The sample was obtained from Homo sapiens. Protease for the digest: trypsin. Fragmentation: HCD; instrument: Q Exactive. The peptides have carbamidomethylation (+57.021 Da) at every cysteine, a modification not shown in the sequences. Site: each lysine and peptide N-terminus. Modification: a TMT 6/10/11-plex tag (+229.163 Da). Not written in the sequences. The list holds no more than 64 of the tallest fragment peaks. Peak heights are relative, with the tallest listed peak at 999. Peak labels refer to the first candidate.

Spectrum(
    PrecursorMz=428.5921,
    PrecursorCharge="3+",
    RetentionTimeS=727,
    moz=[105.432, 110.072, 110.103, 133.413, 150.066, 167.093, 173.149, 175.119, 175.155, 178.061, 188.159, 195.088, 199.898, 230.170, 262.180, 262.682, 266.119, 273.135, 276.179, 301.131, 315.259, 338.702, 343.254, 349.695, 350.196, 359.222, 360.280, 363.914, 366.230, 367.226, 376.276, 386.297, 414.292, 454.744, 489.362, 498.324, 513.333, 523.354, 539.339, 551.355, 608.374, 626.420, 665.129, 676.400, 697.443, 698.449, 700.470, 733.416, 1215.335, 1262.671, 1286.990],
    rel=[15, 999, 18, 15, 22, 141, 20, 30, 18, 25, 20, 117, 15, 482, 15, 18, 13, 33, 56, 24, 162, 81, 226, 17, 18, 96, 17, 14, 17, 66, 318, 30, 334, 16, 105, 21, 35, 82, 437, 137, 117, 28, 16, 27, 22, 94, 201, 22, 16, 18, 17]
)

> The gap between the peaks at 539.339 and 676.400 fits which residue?
That is a gap of 137.061, so it matches histidine (H) (residue mass 137.059).

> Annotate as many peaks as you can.
376.276 [y1]; 539.339 [y2]; 676.400 [y3]; 338.702 [y3²⁺]; 733.416 [y4]; 343.254 [b1]; 414.292 [b2]; 551.355 [b3]; 276.179 [b3²⁺]; 608.374 [b4]; 315.259 [a1]; 386.297 [a2]; 523.354 [a3]; 167.093 [int. HG-CO]; 195.088 [int. HG]; 273.135 [int. HY-CO]; 301.131 [int. HY]; 110.072 [imm. H]; 230.170 [whole tag]

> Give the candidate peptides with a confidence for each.
IAHGHYK (very high)

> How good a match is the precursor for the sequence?
Calculated m/z: 428.5923; error: -0.6 ppm.

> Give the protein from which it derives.
C4b-binding protein alpha chain (C4BPA, P04003), residues 432 to 438.

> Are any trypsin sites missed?
No site was missed.